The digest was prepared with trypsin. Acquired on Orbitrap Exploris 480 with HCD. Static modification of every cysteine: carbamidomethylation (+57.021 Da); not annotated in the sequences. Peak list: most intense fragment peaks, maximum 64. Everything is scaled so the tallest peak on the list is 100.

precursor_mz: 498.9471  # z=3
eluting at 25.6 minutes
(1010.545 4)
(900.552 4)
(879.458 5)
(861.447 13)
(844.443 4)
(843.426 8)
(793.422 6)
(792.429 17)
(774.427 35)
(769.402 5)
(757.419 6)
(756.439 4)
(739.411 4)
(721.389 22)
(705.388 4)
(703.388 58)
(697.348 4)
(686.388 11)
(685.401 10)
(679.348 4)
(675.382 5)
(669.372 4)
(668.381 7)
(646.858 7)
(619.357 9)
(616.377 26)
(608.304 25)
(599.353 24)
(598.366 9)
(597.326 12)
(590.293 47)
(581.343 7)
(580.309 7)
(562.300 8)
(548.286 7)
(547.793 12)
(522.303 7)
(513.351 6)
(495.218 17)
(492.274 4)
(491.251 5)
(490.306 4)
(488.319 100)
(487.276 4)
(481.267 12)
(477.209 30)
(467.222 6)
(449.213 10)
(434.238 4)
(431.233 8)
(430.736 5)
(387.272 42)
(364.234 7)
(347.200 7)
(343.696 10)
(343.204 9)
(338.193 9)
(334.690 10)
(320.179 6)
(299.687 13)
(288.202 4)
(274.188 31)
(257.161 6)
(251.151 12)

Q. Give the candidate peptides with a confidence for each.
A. EDLHLLASQTLVR, probability 0.99

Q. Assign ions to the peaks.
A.
488.319 → y4
590.293 → b5-18
387.272 → y3
274.188 → y2
477.209 → b4-18
616.377 → y5
608.304 → b5
599.353 → y5-17
721.389 → b6
495.218 → b4
792.429 → b7
299.687 → y5-18(2+)
861.447 → b8-18
251.151 → int. LH
686.388 → y6-17
343.696 → y6-17(2+)
685.401 → y6-18
598.366 → y5-18
343.204 → y6-18(2+)
580.309 → a5
364.234 → int. LHL
467.222 → a4
257.161 → y2-17
757.419 → y7-17
879.458 → b8
756.439 → y7-18